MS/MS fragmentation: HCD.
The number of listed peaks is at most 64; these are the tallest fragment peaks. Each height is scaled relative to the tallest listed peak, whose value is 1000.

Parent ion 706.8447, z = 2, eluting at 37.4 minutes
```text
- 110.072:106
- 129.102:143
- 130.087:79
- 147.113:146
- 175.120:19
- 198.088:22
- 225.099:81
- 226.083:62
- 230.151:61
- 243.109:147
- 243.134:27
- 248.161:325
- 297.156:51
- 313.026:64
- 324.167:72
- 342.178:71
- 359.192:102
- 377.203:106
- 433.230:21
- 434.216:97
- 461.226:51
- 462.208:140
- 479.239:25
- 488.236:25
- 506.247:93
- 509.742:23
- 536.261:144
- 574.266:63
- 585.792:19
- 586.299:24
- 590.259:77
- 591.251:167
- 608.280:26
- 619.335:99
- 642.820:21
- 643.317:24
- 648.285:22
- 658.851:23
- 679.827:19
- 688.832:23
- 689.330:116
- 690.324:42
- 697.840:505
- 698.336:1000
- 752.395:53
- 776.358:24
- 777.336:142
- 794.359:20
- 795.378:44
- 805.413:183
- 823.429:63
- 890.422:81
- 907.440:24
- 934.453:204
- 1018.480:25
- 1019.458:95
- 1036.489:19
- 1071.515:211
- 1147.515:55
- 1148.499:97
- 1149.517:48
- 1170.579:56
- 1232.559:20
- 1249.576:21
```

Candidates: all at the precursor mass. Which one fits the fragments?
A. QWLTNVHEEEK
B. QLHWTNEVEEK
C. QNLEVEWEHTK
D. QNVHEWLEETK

Answer: D
A count of matched b and y ions gives 3 for A, 2 for B, 6 for C and 19 for D.

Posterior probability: 0.99
Annotation:
H immonium	110.072
y1-H2O	129.102
y1-NH3	130.087
y1	147.113
b2-H2O	225.099
b2-NH3	226.083
y2-H2O	230.151
b2	243.109
int. LE	243.134
y2	248.161
b3-H2O	324.167
b3	342.178
y3-H2O	359.192
y3	377.203
b4-H2O	461.226
b4-NH3	462.208
b4	479.239
y4-H2O	488.236
y4	506.247
b8-H2O^2	509.742
y8^2	536.261
b9-H2O^2	574.266
y9^2	585.792
b5-NH3	591.251
b5	608.280
y5	619.335
y10^2	642.820
y10^2 iso1	643.317
p-H2O^2	697.840
p-NH3^2	698.336
b6-H2O	776.358
b6-NH3	777.336
b6	794.359
y6	805.413
b7-NH3	890.422
b7	907.440
y7	934.453
b8-H2O	1018.480
b8-NH3	1019.458
b8	1036.489
y8	1071.515
b9-H2O	1147.515
b9-NH3	1148.499
y9	1170.579